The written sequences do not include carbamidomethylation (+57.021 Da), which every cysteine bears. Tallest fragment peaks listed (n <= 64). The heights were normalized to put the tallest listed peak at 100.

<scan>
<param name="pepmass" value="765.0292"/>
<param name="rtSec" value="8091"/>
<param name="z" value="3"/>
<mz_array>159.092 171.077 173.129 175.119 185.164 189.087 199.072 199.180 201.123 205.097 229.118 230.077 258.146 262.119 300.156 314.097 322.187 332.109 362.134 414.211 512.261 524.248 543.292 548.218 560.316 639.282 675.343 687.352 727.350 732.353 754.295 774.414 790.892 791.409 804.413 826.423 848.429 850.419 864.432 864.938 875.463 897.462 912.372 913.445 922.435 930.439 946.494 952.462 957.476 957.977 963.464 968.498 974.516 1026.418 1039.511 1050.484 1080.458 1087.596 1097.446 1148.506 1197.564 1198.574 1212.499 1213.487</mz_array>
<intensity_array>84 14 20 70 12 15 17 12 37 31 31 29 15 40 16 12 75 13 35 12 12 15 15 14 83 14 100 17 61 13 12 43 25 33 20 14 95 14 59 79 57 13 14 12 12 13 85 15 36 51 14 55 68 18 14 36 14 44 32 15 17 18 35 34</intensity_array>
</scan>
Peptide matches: {"HAGVFTNVAALDANSADDSDFR": "fairly high, 90%"}
Precursor error: +10.9 ppm
Share of listed intensity explained: 22%
Cleavages seen: 14 of 21
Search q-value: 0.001
Fragment assignments:
  175.119 y1
  322.187 y2
  524.248 y4
  639.282 y5
  754.295 y6
  912.372 y8
  1026.418 y9
  1097.446 y10
  1212.499 y11
  512.261 b5
  727.350 b7
  826.423 b8
  897.462 b9
  968.498 b10
  300.156 ALD internal

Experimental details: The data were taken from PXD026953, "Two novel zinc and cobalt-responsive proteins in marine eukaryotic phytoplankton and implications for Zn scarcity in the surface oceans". The sample: organism: Thalassiosira pseudonana; strain: CCMP1335; material: whole cells; treatment: cobalt added (no zinc); time: log phase; medium: EDTA-buffered trace metal seawater medium. The protease here was trypsin. What were the spectra measured on? Q Exactive.